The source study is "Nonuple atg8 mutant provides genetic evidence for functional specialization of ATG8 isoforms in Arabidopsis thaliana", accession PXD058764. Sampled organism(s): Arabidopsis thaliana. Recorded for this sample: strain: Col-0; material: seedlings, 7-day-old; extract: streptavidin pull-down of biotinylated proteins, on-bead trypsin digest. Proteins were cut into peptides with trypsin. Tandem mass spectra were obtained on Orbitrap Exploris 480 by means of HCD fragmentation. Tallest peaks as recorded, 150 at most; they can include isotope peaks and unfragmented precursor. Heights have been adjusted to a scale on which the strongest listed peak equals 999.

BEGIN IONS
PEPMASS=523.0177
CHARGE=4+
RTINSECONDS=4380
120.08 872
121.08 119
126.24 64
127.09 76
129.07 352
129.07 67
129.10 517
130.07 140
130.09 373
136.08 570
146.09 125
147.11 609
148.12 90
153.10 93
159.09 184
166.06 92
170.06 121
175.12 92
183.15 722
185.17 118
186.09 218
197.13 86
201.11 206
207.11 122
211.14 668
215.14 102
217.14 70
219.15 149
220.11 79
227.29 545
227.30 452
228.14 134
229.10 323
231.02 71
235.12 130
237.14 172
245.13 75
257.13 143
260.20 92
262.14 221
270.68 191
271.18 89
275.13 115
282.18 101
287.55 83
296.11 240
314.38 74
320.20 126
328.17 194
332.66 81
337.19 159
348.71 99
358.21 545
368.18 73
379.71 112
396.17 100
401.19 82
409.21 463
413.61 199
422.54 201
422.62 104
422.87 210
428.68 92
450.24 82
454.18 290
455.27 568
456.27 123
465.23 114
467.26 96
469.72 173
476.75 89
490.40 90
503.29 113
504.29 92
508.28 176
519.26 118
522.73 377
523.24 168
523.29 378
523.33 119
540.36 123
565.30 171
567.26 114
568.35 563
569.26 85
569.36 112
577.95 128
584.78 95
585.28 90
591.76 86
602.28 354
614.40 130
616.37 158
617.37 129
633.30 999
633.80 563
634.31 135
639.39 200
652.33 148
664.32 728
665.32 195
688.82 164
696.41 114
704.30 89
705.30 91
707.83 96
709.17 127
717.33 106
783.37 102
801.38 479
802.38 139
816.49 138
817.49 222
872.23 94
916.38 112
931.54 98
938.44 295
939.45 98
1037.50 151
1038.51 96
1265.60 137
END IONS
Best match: PLFPIAGQPMVHHPISAC[+45.9877]K, 99%
PTMs: methylthio (MMTS) blocking on C18 | Molecular formula: C95H149N25O22S3 | Intensity explained: 62% | Neutral mass: 2088.042 Da
Assignments: 147.11 y1, 296.11 y2, 454.18 y4, 567.26 y5, 664.32 y6, 332.66 y6 2+, 801.38 y7, 401.19 y7 2+, 938.44 y8, 469.72 y8 2+, 1037.50 y9, 519.26 y9 2+, 584.78 y10 2+, 1265.60 y11, 633.30 y11 2+, 422.54 y11 3+, 465.23 y12 3+, 577.95 y16 3+, 211.14 b2, 358.21 b3, 455.27 b4, 568.35 b5, 639.39 b6, 696.41 b7, 508.28 b14 3+, 129.10 y1-H2O, 130.09 y1-NH3, 275.13 y5-H2O 2+, 783.37 y7-H2O, 688.82 y12-NH3 2+, 717.33 y13-NH3 2+, 183.15 a2, 540.36 a5, 129.07 int. AG, 186.09 int. GQ, 201.11 int. PM-CO, 229.10 int. PM, 235.12 int. HP, 237.14 int. VH, 245.13 int. FP, 257.13 int. AGQ, 282.18 int. PIA, 328.17 int. PMV, 368.18 int. MVH, 467.26 int. PIAGQ, 602.28 int. PMVHH, 120.08 imm. F, 121.08 imm. F iso1, 148.12 y1 iso1, 422.87 y11 3+ iso1, 456.27 b4 iso1, 569.36 b5 iso1, 585.28 y10 2+ iso1, 633.80 y11 2+ iso1, 665.32 y6 iso1, 802.38 y7 iso1, 939.45 y8 iso1